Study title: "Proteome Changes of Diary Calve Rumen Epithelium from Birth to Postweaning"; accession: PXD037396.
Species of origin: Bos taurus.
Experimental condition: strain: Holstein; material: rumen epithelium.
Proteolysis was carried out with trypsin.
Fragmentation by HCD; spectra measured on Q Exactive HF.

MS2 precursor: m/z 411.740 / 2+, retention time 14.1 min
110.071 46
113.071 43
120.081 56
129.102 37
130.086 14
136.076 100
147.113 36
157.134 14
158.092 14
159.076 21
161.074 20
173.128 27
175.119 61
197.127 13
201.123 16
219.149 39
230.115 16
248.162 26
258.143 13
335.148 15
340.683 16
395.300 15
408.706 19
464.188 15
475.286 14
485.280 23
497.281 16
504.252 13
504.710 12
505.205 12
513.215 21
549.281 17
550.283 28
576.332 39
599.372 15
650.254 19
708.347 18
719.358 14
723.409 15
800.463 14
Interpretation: VFTGAVTK
Posterior probability: 95%
Next best: none
Modifications: none
Formula: C38H63N9O11
Matched intensity: 31%
Bond coverage: 5 of 7
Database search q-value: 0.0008
Source protein: Cell division cycle and apoptosis regulator protein 1 (CCAR1, Q17R04)
Order not fixed by the main ion series: G4-V6
Peak identities:
imm(F)	120.081
y1-H2O	129.102
y1-NH3	130.086
y1	147.113
y4-NH3²⁺	201.123
a2	219.149
int(TGA)	230.115
y2	248.162
y5	475.286
y6	576.332
y7	723.409